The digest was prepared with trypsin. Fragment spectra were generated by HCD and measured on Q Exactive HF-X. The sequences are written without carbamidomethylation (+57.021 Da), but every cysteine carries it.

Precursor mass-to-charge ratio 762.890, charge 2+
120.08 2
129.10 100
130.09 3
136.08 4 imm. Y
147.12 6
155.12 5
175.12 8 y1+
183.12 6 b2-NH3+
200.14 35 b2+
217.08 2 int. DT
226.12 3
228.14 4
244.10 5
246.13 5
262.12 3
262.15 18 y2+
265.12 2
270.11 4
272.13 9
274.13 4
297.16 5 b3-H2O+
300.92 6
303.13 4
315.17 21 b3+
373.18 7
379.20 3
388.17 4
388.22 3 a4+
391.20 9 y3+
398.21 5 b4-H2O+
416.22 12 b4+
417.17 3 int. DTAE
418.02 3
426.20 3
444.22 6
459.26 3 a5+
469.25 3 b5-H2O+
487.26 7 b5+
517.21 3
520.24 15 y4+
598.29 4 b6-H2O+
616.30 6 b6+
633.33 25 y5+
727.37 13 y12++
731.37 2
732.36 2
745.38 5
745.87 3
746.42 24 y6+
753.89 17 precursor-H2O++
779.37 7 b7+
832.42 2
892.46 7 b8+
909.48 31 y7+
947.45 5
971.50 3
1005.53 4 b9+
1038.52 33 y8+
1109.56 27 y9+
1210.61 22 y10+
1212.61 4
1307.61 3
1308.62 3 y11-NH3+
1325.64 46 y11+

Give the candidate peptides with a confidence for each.
AKDTAEYIIEESR
ID confidence: 99%

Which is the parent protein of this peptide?
Histidine phosphatase family protein (RAK27_15150, A0AAW9JXI5, Carnobacterium maltaromaticum), residues 60 to 72.